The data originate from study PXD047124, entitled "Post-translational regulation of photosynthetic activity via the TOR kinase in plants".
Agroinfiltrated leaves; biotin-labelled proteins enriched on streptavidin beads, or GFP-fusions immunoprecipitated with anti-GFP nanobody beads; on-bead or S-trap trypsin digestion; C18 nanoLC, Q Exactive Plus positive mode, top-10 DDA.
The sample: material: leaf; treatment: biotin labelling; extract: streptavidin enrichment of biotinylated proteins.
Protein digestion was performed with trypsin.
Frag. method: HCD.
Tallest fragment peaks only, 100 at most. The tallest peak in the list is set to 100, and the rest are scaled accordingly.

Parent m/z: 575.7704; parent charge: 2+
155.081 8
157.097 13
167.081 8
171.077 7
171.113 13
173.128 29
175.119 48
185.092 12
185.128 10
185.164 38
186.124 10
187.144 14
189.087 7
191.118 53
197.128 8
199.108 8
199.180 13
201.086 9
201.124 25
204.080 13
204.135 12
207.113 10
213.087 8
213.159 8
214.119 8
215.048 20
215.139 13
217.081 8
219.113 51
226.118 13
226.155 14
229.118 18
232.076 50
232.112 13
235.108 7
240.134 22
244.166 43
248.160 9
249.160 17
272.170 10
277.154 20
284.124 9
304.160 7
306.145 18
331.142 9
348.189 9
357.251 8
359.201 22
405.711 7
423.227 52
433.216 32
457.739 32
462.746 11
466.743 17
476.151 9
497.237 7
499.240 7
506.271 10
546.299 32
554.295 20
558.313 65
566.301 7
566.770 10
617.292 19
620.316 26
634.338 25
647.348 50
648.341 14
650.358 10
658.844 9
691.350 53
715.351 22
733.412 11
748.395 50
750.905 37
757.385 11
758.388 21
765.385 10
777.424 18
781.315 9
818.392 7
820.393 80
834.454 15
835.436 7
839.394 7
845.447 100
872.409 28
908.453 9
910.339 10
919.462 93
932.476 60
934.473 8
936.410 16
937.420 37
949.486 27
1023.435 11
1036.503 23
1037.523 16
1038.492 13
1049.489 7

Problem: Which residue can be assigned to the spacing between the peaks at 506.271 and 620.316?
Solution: The gap is 114.045, which matches asparagine (N), residue mass 114.043.

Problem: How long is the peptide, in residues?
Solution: 10 amino acid residues.

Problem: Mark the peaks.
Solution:
y1 +R 175.119
y3 +PS 359.201
y4 +F 506.271
y5 +N 620.316
y6 +A 691.350
y7 +E 820.393
y8 +V 919.462
b2 +AC(cam) 232.076
b3 +V 331.142
a2 204.080

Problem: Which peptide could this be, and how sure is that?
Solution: AC(cam)VEANFPSR
Assignment confidence: high, 99%
Runners-up: nothing close

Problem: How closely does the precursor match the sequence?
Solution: Compared with the calculated m/z (575.7691), the error amounts to +2.2 ppm.

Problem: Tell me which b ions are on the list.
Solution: b2 and b3.